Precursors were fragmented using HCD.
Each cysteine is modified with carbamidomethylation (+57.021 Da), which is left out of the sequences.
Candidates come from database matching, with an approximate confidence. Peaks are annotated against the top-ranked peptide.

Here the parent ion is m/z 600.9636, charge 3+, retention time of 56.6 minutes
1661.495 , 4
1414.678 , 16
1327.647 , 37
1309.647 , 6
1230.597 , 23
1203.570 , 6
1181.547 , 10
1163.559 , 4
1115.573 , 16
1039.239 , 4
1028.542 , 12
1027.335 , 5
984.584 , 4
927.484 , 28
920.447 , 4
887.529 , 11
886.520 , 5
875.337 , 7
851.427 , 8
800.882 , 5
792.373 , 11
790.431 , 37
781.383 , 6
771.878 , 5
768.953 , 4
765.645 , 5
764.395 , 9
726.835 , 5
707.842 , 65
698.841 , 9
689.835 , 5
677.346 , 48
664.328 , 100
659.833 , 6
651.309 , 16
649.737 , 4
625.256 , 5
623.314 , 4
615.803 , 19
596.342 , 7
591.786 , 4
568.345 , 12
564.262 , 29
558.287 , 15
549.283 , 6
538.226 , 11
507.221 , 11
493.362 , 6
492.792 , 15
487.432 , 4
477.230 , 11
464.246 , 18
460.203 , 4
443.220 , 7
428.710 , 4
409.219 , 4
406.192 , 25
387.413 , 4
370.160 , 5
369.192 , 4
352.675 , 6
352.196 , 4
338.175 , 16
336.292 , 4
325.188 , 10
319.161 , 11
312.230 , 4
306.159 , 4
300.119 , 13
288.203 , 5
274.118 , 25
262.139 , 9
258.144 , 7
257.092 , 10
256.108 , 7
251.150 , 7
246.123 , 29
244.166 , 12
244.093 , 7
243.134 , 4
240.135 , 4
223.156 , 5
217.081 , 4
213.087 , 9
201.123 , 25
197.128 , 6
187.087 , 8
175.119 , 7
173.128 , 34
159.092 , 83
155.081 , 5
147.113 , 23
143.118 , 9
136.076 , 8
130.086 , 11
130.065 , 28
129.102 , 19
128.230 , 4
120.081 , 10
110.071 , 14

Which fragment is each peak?
- 664.328: y13++
- 159.092: imm W
- 707.842: y14++
- 677.346: y7+
- 1327.647: y13+
- 790.431: y8+
- 173.128: a2+
- 564.262: y6+
- 927.484: y9+
- 274.118: y6-NH3++
- 406.192: y4+
- 201.123: b2+
- 147.113: y1+
- 1230.597: y12+
- 129.102: y1-H2O+
- 615.803: y12++
- 464.246: y9++
- 1414.678: y14+
- 1115.573: y11+
- 651.309: int(PDSTHL)
- 558.287: y11++
- 110.071: imm H
- 300.119: int(SPD)
- 1028.542: y10+
- 792.373: y15-NH3++
- 538.226: int(PDSTH)
- 319.161: y3+
- 130.086: y1-NH3+
- 477.230: y5+
- 213.087: int(PD)
- 698.841: y14-H2O++
- 262.139: y2+
- 251.150: int(HL)
- 1309.647: y13-H2O+
- 549.283: y11-H2O++
- 223.156: int(HL-CO)
- 800.882: y15++
- 369.192: b3-H2O+
- 352.196: int(THL)
- 460.203: y5-NH3+

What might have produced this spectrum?
ISWSPDSTHLLSASGDK
Confidence: 0.99
Runners-up: -

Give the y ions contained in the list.
y1, y2, y3, y4, y5, y6, y7, y8, y9, y10, y11, y12, y13, y14 and y15.

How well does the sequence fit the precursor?
The calculated m/z comes out at 600.9636, for an error of 0.0 ppm.